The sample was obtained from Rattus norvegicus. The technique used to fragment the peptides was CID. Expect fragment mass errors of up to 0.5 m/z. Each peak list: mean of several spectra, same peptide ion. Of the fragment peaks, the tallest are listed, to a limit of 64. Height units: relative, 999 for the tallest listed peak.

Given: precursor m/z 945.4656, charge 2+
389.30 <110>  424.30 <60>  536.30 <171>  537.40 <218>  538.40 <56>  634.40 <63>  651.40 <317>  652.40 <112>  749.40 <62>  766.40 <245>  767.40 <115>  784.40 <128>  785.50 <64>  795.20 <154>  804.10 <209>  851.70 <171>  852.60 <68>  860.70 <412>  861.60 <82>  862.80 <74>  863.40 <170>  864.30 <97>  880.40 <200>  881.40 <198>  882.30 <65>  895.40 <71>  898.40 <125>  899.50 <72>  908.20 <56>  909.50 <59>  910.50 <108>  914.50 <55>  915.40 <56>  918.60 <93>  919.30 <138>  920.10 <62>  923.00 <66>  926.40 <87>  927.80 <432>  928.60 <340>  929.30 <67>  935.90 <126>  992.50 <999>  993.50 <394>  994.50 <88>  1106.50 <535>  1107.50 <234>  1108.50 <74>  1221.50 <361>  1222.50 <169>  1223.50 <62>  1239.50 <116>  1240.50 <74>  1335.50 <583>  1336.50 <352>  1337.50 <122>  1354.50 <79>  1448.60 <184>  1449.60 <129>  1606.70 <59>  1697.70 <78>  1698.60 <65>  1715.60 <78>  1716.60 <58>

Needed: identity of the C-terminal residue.
Arginine, written R.

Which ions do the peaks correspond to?
389.30 = y3 +TLR, 536.30 = y4 +F, 766.40 = y6 +DD, 895.40 = y7 +E, 992.50 = y8 +P, 1106.50 = y9 +N, 1221.50 = y10 +D, 1335.50 = y11 +N, 1448.60 = y12 +L, 1606.70 = y14 +GT, 804.10 = y14++, 860.70 = y15++ +L, 784.40 = b8, 898.40 = b9 +N, 1239.50 = b12 +PED, 1354.50 = b13 +D, 634.40 = y5-NH3, 749.40 = y6-NH3, 424.30 = b5-H2O, 537.40 = b6-H2O, 880.40 = b9-H2O, 1697.70 = b16-H2O, 651.40 = y5 or b7-H2O, 538.40 = b6-H2O 13C, 785.50 = b8 13C, 899.50 = b9 13C, 993.50 = y8 13C, 1240.50 = b12 13C, 1336.50 = y11 13C, 1449.60 = y12 13C, 1698.60 = b16-H2O 13C

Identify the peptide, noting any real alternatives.
GLLGTLNDNPEDDFTLR
Match probability: 0.99
Lower-ranked matches: nothing close

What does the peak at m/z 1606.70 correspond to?
m/z 1606.70: y14, the last 14 residues (GTLNDNPEDDFTLR), charge 1+.